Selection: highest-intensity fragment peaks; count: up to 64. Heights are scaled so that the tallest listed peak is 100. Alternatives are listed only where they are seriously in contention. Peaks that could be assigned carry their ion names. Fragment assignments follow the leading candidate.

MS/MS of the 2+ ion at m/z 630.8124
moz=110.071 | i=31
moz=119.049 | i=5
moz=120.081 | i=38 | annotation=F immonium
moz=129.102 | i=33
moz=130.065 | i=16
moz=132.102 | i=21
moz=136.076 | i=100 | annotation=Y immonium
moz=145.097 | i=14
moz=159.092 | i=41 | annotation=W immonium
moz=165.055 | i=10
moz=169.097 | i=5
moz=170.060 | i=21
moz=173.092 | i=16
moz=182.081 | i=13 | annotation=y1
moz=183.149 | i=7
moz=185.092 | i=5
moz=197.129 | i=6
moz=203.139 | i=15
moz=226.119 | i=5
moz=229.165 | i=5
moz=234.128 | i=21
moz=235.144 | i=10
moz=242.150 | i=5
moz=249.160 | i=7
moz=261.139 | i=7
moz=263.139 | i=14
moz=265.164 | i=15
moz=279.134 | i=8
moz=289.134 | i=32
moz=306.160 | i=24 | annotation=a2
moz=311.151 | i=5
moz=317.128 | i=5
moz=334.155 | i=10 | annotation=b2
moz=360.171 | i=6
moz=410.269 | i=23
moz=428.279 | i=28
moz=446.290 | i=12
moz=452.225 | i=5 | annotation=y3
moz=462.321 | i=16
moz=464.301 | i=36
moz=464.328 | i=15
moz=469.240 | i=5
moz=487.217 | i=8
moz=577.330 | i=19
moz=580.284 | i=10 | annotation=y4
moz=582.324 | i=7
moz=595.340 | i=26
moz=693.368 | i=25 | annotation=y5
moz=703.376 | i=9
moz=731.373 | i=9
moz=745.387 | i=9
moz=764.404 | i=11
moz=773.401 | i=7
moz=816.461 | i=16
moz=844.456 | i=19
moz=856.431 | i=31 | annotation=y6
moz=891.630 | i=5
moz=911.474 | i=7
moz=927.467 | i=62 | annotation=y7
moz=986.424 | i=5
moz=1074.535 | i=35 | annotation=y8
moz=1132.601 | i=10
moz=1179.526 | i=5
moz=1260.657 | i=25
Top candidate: WFAYIQNRY
Reliability: 0.99
Other contenders: none found
Modifications: none | Molecular formula: C62H81N15O14 | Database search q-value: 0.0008 | Measured neutral mass: 1259.610 Da

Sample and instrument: Sample organism: Homo sapiens. The sample: material: lung tumor tissue; clinical group: non-small cell lung carcinoma; extract: MHC class I immunoprecipitation (W6/32), eluted peptides. Take into account that no protease digestion was applied to these peptides. Run on orbitrap.